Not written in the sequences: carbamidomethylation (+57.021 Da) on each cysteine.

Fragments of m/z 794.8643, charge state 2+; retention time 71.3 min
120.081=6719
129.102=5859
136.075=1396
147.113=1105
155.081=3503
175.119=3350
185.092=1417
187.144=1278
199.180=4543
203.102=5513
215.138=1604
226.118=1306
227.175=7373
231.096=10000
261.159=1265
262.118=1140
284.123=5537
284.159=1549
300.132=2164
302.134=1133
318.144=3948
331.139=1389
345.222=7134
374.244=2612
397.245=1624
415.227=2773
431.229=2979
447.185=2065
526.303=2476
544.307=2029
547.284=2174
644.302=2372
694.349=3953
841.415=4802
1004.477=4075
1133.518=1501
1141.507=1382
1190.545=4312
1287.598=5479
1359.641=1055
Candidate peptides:
  TEAPGEYFFSDGIR (firm, 99%)
Elemental formula: C72H101N17O24; Bonds covered: 10 of 13; Taxon: Mus musculus
Fragment ions:
120.081=6719 imm(F)
129.102=5859 ?
136.075=1396 imm(Y)
147.113=1105 ?
155.081=3503 internal PG
175.119=3350 y1+
185.092=1417 ?
187.144=1278 ?
199.180=4543 ?
203.102=5513 a2+
215.138=1604 ?
226.118=1306 internal APG
227.175=7373 ?
231.096=10000 b2+
261.159=1265 ?
262.118=1140 ?
284.123=5537 b3-H2O+
284.159=1549 ?
300.132=2164 ?
302.134=1133 b3+
318.144=3948 ?
331.139=1389 ?
345.222=7134 y3+
374.244=2612 ?
397.245=1624 ?
415.227=2773 ?
431.229=2979 ?
447.185=2065 internal PGEY
526.303=2476 ?
544.307=2029 ?
547.284=2174 y5+
644.302=2372 y11++
694.349=3953 y6+
841.415=4802 y7+
1004.477=4075 y8+
1133.518=1501 y9+
1141.507=1382 ?
1190.545=4312 y10+
1287.598=5479 y11+
1359.641=1055 ?

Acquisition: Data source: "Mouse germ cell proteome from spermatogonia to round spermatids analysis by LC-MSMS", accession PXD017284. Sample from Mus musculus. Proteolytic enzyme: trypsin. Tandem mass spectra were obtained on Q Exactive HF by means of HCD fragmentation.